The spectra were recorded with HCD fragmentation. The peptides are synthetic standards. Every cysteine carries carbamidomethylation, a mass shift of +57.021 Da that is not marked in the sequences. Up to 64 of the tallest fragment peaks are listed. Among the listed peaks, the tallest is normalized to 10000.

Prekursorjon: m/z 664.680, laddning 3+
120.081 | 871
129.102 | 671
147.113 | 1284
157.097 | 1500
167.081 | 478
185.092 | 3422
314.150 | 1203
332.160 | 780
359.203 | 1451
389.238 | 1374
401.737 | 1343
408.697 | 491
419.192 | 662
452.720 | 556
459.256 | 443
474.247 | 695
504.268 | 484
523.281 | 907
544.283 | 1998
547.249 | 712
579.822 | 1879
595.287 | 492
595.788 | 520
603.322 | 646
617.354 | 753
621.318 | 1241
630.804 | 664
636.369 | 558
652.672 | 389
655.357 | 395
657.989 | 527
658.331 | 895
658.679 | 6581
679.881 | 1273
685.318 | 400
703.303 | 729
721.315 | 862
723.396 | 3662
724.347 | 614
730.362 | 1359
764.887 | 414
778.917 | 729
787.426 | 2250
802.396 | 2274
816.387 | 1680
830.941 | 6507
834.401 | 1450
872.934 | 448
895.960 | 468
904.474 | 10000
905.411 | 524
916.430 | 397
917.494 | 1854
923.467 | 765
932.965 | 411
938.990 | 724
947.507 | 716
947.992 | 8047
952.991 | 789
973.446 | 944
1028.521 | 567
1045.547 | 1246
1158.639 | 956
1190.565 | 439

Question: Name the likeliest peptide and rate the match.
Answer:
1. PSFSQSSILQDGKLDLEK [99%]

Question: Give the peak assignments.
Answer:
mz,ion
904.474,y16 2+
947.992,y17 2+
658.679,precursor-H2O 3+
830.941,y15 2+
723.396,y13 2+
185.092,b2
802.396,b15 2+
787.426,y14 2+
579.822,y10 2+
917.494,y8
816.387,b8-H2O
157.097,a2
834.401,b8
389.238,y3
401.737,y7 2+
147.113,y1
679.881,y12 2+
1045.547,y9
314.150,b3-H2O
1158.639,y10
523.281,y9 2+
120.081,immonium F
721.315,b7
332.160,b3
923.467,b17 2+
617.354,y5
703.303,b7-H2O
778.917,y14-NH3 2+
938.990,y17-H2O 2+
547.249,b5
129.102,y1-H2O
419.192,b4
603.322,y16 3+
1028.521,y9-NH3
636.369,y11 2+
504.268,y4
167.081,b2-H2O
895.960,y16-NH3 2+
459.256,y8 2+
1190.565,b11